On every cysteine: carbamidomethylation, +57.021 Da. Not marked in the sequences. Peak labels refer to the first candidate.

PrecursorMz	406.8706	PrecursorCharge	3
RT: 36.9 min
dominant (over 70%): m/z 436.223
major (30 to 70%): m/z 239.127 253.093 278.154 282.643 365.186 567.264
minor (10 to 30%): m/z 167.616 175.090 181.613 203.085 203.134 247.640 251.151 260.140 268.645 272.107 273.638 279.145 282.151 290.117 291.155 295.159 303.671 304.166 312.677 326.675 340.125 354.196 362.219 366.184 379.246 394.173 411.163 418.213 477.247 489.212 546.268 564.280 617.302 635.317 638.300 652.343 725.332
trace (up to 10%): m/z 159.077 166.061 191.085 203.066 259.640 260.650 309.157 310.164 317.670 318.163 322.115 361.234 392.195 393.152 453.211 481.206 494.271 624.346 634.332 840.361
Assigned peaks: 278.154 [y2] | 365.186 [y3] | 436.223 [y4] | 567.264 [y5] | 638.300 [y6] | 725.332 [y7] | 840.361 [y8] | 489.212 [y9++] | 379.246 [b3] | 494.271 [b4] | 247.640 [b4++] | 291.155 [b5++] | 652.343 [b6] | 326.675 [b6++] | 392.195 [b7++] | 418.213 [y4-H2O] | 361.234 [b3-H2O] | 362.219 [b3-NH3] | 181.613 [b3-NH3++] | 477.247 [b4-NH3] | 239.127 [b4-NH3++] | 564.280 [b5-NH3] | 282.151 [b5-H2O++] | 282.643 [b5-NH3++] | 634.332 [b6-H2O] | 635.317 [b6-NH3] | 317.670 [b6-H2O++] | 318.163 [b6-NH3++] | 624.346 [a6] | 159.077 [int(SA)] | 175.090 [int(AM-CO)] | 203.066 [int(DS)] | 203.085 [int(AM)] | 251.151 [int(IH)] | 253.093 [int(HD)] | 272.107 [int(SAM-H2O)] | 290.117 [int(SAM)] | 322.115 [int(HDS-H2O)] | 340.125 [int(HDS)] | 411.163 [int(HDSA)] | 453.211 [int(IHDS)]
Likeliest peptide: KIHDSAMASMK
Reliability: 99%
Mods: none; Formula: C50H87N15O16S2; Mass error: +0.3 ppm; Bond coverage: 8 of 10; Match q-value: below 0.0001; Measured neutral mass: 1217.590 Da

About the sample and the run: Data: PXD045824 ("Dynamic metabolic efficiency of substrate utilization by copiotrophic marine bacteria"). The study covers Alteromonas macleodii and Ruegeria pomeroyi DSS-3. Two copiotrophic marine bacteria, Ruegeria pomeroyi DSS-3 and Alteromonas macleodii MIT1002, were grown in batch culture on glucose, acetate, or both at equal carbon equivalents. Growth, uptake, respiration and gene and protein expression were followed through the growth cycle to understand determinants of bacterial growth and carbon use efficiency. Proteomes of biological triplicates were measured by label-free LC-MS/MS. The sample: strain: DSS-3; material: cells; medium: acetate. Digestion enzyme: trypsin. Instrument: Orbitrap Fusion.